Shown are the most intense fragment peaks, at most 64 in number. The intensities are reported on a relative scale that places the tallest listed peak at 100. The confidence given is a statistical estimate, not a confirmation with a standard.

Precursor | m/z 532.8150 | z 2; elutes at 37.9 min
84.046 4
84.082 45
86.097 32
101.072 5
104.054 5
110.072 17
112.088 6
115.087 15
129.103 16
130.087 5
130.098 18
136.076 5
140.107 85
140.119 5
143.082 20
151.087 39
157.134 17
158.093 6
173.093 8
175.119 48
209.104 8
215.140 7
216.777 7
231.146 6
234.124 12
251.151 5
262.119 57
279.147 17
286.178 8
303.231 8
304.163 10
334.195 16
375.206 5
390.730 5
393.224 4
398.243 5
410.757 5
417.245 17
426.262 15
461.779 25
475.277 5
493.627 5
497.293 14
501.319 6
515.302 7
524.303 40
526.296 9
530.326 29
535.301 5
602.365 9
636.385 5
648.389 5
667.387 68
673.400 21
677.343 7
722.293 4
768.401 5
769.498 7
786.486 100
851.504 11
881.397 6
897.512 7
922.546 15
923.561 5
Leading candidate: AAAK[Propionyl]HLIER (good, 90%)
Mods: propionylation on K4 | Molecular formula: C47H81N15O13 | Calculated mass: 1063.6138 Da | Intensity explained: 42% | Bonds covered: 8 of 8 | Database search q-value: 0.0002 | Taxon: Homo sapiens | Observed mass: 1063.615 Da
Ion assignments:
84.046 4 Imm-E-18
84.082 45 ?
86.097 32 Imm-L/I
101.072 5 ?
104.054 5 ?
110.072 17 Imm-H
112.088 6 Imm-R-17
115.087 15 a2
129.103 16 ?
130.087 5 ?
130.098 18 ?
136.076 5 ?
140.107 85 ?
140.119 5 ?
143.082 20 b2
151.087 39 ?
157.134 17 ?
158.093 6 y1-17
173.093 8 ?
175.119 48 y1
209.104 8 ?
215.140 7 ?
216.777 7 ?
231.146 6 ?
234.124 12 ?
251.151 5 HL internal
262.119 57 ?
279.147 17 ?
286.178 8 ?
303.231 8 ?
304.163 10 y2
334.195 16 y5^2
375.206 5 ?
390.730 5 ?
393.224 4 AK[Propionyl]H internal
398.243 5 b4
410.757 5 ?
417.245 17 y3
426.262 15 y6^2
461.779 25 y7^2
475.277 5 ?
493.627 5 ?
497.293 14 y8^2
501.319 6 ?
515.302 7 ?
524.303 40 p-17^2
526.296 9 ?
530.326 29 y4
535.301 5 b5
602.365 9 ?
636.385 5 ?
648.389 5 b6
667.387 68 y5
673.400 21 ?
677.343 7 ?
722.293 4 ?
768.401 5 ?
769.498 7 ?
786.486 100 ?
851.504 11 y6
881.397 6 ?
897.512 7 ?
922.546 15 y7
923.561 5 ?

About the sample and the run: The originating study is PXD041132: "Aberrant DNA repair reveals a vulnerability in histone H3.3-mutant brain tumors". The sample material stems from Homo sapiens. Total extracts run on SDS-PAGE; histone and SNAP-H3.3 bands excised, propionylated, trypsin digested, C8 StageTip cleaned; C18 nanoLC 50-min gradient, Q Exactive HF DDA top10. Recorded for this sample: strain: U2OS; material: cells (histone gel bands from total extract). Digestion: trypsin. The fragmentation method was HCD, and the measurements were made on Q Exactive HF.